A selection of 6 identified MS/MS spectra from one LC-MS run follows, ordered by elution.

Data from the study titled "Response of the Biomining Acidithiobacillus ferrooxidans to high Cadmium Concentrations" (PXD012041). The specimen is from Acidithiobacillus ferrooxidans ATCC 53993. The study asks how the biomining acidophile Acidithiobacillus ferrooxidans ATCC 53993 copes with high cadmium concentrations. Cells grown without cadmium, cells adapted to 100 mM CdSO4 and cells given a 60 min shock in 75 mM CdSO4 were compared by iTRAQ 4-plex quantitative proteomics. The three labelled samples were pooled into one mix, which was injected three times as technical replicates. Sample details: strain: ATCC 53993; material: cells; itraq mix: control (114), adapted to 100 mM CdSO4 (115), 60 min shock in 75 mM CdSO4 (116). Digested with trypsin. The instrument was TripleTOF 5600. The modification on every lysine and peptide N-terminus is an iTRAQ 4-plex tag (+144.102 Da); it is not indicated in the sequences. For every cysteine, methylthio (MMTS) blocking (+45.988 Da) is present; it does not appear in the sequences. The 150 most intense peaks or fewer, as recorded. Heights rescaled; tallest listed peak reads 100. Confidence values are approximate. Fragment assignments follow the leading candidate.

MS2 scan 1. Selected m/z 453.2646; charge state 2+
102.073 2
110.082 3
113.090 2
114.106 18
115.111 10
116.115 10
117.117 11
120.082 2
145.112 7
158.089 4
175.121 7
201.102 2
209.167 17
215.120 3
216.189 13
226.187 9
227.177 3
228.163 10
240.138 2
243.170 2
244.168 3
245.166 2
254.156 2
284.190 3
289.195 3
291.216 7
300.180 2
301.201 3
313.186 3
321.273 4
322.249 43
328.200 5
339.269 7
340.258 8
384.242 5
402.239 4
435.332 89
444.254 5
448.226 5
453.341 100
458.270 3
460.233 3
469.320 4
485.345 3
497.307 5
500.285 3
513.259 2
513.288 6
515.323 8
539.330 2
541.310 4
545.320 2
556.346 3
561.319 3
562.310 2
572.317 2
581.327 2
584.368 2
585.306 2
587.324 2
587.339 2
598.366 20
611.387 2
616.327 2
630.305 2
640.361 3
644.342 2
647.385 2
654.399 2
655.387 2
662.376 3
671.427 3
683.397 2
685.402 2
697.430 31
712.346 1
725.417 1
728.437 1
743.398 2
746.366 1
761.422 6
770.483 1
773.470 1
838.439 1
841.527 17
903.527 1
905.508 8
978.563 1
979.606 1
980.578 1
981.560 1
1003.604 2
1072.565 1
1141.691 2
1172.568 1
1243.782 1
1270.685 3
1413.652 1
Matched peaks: 175.121: y1 +R, 515.323: y5, 662.376: y6 +M(ox), 448.226: b3 +VM(ox)G, 561.319: b4 +L, 158.089: y1-NH3, 328.200: y3-NH3, 598.366: y6-CH4SO, 114.106: reporter ion, 115.111: reporter ion, 116.115: reporter ion, 117.117: reporter ion
Top hit: VM(ox)GLIGR
Probability: 90%

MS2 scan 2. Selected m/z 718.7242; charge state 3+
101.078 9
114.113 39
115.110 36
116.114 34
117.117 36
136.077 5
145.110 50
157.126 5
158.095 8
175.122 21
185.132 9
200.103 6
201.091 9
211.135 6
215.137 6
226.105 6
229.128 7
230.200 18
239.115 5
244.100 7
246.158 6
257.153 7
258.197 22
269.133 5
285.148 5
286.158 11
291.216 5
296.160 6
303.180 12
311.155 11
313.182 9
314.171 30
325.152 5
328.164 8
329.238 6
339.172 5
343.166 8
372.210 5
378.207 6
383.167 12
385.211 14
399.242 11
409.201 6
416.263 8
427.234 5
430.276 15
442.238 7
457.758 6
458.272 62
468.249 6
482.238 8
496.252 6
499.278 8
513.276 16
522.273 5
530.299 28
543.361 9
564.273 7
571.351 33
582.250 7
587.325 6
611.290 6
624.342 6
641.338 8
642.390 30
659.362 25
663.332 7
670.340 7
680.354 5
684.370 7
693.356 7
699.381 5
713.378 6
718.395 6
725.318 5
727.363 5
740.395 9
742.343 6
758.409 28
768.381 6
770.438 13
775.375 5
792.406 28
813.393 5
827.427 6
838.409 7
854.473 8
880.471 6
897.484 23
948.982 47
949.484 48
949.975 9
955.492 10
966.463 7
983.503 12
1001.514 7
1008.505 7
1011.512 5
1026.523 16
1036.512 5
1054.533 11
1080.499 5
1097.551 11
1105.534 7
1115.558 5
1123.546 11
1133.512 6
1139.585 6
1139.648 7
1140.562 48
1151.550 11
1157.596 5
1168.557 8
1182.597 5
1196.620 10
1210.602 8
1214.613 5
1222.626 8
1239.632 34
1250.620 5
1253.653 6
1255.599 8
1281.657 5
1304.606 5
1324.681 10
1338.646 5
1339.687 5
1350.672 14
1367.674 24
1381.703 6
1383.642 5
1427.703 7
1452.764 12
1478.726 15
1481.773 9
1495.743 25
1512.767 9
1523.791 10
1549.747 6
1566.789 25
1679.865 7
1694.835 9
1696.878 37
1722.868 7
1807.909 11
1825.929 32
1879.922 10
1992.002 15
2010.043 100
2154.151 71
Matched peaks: 175.122: y1 +R, 246.158: y2 +A, 303.180: y3 +G, 416.263: y4 +I, 530.299: y5 +N, 758.409: y7 +VE, 457.758: y8 2+ +R, 522.273: y9 2+ +E, 1157.596: y10 +N, 1512.767: y13 +QQV, 792.406: y14 2+ +A, 1696.878: y15 +I, 1825.929: y16 +E, 948.982: y17 2+ +A, 258.197: b1 +I, 458.272: b3 +AE, 571.351: b4 +I, 642.390: b5 +A, 770.438: b6 +Q, 158.095: y1-NH3, 229.128: y2-NH3, 399.242: y4-NH3, 513.276: y5-NH3, 641.338: y6-H2O, 740.395: y7-H2O, 897.484: y8-NH3, 1026.523: y9-NH3, 1139.585: y10-H2O, 1140.562: y10-NH3, 1239.632: y11-NH3, 1367.674: y12-NH3, 1495.743: y13-NH3, 1566.789: y14-NH3, 1679.865: y15-NH3, 1807.909: y16-H2O, 1879.922: y17-NH3, 1222.626: b10-H2O, 230.200: a1, 430.276: a3, 543.361: a4, 2154.151: p, 200.103: int. AQ, 313.182: int. IAQ, 114.113: reporter ion, 115.110: reporter ion, 116.114: reporter ion, 117.117: reporter ion, 949.484: y17 2+ isotope
Top hit: IAEIAQQVNERVENIGAR
Probability: 99%

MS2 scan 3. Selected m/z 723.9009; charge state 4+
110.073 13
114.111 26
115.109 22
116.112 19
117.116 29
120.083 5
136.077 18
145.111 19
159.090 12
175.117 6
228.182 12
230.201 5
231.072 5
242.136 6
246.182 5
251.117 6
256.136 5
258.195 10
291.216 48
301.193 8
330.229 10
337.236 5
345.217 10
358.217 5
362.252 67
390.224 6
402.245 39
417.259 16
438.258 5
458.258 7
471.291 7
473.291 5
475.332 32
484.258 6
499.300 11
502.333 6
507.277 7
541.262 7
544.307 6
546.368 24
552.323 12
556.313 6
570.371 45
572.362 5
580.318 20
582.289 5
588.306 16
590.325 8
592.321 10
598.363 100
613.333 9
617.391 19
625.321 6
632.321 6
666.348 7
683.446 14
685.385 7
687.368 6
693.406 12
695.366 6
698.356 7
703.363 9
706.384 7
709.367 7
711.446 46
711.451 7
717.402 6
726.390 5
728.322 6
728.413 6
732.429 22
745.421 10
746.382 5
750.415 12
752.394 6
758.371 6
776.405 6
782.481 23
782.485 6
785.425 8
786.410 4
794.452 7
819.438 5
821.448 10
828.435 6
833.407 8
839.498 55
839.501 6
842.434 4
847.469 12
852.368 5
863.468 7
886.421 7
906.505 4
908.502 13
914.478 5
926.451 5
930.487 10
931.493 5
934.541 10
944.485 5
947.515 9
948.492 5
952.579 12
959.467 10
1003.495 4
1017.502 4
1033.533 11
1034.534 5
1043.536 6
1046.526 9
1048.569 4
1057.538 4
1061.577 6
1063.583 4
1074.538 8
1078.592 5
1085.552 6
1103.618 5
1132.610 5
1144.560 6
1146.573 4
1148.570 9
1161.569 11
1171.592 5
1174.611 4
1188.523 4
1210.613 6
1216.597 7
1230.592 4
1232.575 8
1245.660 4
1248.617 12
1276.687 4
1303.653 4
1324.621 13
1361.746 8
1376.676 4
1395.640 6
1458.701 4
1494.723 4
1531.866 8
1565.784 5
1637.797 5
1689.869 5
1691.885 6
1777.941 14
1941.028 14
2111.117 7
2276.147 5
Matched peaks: 291.216: y1 +K, 362.252: y2 +A, 475.332: y3 +I, 546.368: y4 +A, 732.429: y6 +DA, 847.469: y7 +D, 1033.533: y8 +W, 1248.617: y10 +TN, 1777.941: y14, 1941.028: y15 +Y, 685.385: y16 3+ +I, 2111.117: y17 +G, 258.195: b1 +L, 345.217: b2 +S, 402.245: b3 +G, 499.300: b4 +P, 598.363: b5 +V, 711.451: b6 +L, 782.485: b7 +A, 839.501: b8 +G, 952.579: b9 +I, 1230.592: y10-H2O, 230.201: a1, 570.371: a5, 580.318: int. YSGK, 136.077: immonium Y, 159.090: immonium W, 114.111: reporter ion, 115.109: reporter ion, 116.112: reporter ion, 117.116: reporter ion, 1034.534: y8 isotope
Top hit: LSGPVLAGIYSGKITNWDDAAIAK
Probability: 99%

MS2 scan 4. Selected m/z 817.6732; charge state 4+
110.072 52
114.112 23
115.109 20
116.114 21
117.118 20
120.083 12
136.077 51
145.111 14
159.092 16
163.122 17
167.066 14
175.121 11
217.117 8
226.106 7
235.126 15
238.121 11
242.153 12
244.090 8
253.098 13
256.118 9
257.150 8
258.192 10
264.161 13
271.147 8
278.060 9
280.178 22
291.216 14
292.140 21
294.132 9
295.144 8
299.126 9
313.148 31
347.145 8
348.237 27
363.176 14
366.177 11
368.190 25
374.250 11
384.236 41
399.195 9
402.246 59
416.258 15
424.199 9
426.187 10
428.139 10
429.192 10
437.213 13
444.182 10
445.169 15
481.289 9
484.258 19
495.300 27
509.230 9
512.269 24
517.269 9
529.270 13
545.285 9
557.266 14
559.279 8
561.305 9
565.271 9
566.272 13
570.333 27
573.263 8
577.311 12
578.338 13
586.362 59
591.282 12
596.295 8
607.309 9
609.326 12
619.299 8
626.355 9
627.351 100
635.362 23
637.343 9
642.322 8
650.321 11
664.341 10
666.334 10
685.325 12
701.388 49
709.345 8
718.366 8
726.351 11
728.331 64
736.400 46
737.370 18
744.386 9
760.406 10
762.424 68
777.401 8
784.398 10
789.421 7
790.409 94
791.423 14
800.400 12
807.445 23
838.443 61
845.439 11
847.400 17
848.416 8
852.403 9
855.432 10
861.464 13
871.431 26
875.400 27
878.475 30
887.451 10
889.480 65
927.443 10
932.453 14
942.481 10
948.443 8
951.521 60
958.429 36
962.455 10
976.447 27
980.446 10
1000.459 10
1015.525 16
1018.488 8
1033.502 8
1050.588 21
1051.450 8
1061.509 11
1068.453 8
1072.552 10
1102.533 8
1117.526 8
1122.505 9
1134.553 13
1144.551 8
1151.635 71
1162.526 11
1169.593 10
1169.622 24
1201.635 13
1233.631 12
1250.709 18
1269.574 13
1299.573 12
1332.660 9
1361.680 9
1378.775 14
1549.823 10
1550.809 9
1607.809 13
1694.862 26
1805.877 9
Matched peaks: 175.121: y1 +R, 416.258: y4 +AAV, 586.362: y6 +AV, 701.388: y7 +D, 838.443: y8 +H, 951.521: y9 +L, 1050.588: y10 +V, 1151.635: y11 +T, 1250.709: y12 +V, 1378.775: y13 +Q, 1607.809: y16 +GGD, 1694.862: y17 +S, 258.192: b1 +I, 402.246: b3 +GS, 570.333: b5 +PA, 627.351: b6 +G, 790.409: b7 +Y, 889.480: b8 +V, 1201.635: b12, 1332.660: b13 +M, 1805.877: y18-NH3, 384.236: b3-H2O, 481.289: b4-H2O, 374.250: a3, 762.424: a7, 244.090: int. DQ, 313.148: int. GSPA, 366.177: int. LHD, 437.213: int. LHDA, 557.266: int. PSAGML, 110.072: immonium H, 136.077: immonium Y, 114.112: reporter ion, 115.109: reporter ion, 116.114: reporter ion, 117.118: reporter ion
Top hit: IGSPAGYVPSAGMLQSGGDQVTVLHDAVAAVR
Probability: 99%

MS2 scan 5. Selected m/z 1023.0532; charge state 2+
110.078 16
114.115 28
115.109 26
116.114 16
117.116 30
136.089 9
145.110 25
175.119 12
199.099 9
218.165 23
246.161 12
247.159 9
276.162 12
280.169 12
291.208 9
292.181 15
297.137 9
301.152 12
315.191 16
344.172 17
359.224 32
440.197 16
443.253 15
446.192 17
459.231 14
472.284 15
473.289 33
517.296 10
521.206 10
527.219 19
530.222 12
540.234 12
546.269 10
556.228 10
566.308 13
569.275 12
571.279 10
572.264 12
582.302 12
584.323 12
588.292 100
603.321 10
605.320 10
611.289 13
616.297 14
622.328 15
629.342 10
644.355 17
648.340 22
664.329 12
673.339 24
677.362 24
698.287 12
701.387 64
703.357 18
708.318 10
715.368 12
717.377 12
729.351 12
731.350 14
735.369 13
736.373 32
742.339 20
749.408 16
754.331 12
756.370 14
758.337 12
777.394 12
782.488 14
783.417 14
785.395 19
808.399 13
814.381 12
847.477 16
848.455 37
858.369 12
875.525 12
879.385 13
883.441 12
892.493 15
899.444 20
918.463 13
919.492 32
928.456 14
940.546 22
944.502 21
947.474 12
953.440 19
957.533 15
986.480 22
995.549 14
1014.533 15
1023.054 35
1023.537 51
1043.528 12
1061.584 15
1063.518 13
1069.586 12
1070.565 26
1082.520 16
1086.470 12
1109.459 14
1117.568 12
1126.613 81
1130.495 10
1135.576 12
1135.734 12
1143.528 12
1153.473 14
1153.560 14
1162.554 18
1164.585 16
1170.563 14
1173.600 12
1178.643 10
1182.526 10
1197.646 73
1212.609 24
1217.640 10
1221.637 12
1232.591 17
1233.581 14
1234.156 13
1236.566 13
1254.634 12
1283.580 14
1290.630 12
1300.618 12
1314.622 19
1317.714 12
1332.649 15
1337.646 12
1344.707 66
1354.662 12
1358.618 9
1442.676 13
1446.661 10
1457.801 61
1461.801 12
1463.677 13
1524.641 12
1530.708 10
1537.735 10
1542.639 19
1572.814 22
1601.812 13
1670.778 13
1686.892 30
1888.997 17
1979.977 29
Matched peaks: 175.119: y1 +R, 782.488: y7, 940.546: y9 +AS, 1069.586: y10 +E, 1126.613: y11 +G, 1197.646: y12 +A, 1344.707: y13 +F, 1457.801: y14 +L, 1572.814: y15 +D, 701.387: b5, 848.455: b6 +F, 919.492: b7 +A, 1686.892: b15, 571.279: b4-NH3, 218.165: a1, 1014.533: p-NH3 2+, 1023.054: p 2+, 114.115: reporter ion, 115.109: reporter ion, 116.114: reporter ion, 117.116: reporter ion
Top hit: TLNDLFAGEASPNVIALR
Probability: 90%

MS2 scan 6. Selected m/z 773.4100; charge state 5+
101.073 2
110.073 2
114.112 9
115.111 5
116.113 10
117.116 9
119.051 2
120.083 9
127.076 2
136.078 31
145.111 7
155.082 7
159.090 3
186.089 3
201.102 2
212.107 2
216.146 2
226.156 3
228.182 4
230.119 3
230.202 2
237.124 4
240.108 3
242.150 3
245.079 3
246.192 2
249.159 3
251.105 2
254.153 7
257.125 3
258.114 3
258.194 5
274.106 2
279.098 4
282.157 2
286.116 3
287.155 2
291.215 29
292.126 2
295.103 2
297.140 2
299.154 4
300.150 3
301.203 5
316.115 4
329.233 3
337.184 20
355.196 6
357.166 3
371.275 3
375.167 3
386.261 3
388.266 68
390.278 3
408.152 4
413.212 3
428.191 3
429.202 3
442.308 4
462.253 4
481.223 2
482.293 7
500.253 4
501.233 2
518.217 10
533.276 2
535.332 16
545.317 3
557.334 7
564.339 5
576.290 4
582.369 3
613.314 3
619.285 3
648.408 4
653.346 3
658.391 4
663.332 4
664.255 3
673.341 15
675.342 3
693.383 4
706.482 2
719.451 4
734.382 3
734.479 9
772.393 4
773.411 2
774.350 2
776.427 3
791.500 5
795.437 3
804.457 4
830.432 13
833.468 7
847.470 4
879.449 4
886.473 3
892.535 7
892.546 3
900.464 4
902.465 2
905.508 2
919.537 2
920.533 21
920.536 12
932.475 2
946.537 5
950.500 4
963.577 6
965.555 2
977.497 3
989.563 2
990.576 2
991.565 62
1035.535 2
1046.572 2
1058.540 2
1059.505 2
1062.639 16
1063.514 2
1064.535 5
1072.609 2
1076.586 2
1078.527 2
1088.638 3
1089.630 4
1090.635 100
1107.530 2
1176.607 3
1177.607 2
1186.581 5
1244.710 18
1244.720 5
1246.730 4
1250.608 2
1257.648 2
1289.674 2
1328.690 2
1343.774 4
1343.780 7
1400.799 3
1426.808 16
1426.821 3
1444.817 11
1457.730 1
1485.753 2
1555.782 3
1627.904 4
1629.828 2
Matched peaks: 291.215: y1 +K, 388.266: y2 +P, 535.332: y3 +F, 648.408: y4 +L, 719.451: y5 +A, 258.194: b1 +L, 734.479: b4 +GFK, 791.500: b5 +G, 920.536: b6 +E, 991.565: b7 +A, 1090.635: b8 +V, 1244.720: b10 +PG, 1343.780: b11 +V, 1444.817: b12 +T, 804.457: b13 2+ +Y, 1426.821: b12-H2O, 795.437: b13-H2O 2+, 706.482: a4, 892.546: a6, 963.577: a7, 773.411: p 5+, 155.082: int. PG, 242.150: int. IQ, 279.098: int. YD, 292.126: int. GAY, 355.196: int. PGVT, 120.083: immonium F, 136.078: immonium Y, 114.112: reporter ion, 115.111: reporter ion, 116.113: reporter ion, 117.116: reporter ion
Top hit: LGFKGEAVPGVTYYIQGAYDEAGLGNANALFPK
Probability: 90%